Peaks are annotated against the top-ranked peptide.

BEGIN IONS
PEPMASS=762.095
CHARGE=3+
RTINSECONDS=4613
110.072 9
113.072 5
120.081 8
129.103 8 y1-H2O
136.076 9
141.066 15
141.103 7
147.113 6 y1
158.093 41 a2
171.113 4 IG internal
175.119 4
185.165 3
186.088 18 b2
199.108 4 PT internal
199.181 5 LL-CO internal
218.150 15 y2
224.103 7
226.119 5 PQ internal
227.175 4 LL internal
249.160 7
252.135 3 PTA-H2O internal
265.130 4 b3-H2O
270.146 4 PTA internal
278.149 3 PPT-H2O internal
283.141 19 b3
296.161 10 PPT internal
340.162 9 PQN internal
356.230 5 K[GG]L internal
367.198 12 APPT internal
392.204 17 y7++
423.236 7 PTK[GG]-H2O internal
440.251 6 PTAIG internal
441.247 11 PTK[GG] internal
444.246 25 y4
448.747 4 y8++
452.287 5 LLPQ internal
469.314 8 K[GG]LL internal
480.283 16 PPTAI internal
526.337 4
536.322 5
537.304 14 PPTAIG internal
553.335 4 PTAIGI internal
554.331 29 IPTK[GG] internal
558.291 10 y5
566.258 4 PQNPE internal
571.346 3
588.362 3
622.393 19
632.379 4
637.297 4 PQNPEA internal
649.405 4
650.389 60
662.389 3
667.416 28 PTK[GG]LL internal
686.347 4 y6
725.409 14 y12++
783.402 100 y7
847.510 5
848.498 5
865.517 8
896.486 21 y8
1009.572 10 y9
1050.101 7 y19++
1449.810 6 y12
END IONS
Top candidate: NAPPTAIGIPTK[GG]LLPQNPEAK
ID confidence: 99%
Mods: a diglycine remnant of ubiquitin on K12
Molecular formula: C102H170N28O31
Cleavages seen: 11 of 20
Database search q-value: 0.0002
Observed mass: 2283.263 Da

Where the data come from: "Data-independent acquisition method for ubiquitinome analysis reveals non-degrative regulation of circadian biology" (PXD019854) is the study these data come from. The sample was obtained from Homo sapiens. Sample details: strain: U2OS; material: cells; treatment: MG132 (proteasome inhibitor); dose: 10 µM; time: 4 h; medium: DMEM with 10% fetal bovine serum; extract: diGly (K-ε-GG) antibody enrichment; fraction: pool P1. The peptides result from digestion with trypsin. Tandem mass spectra were obtained on Q Exactive by means of HCD fragmentation.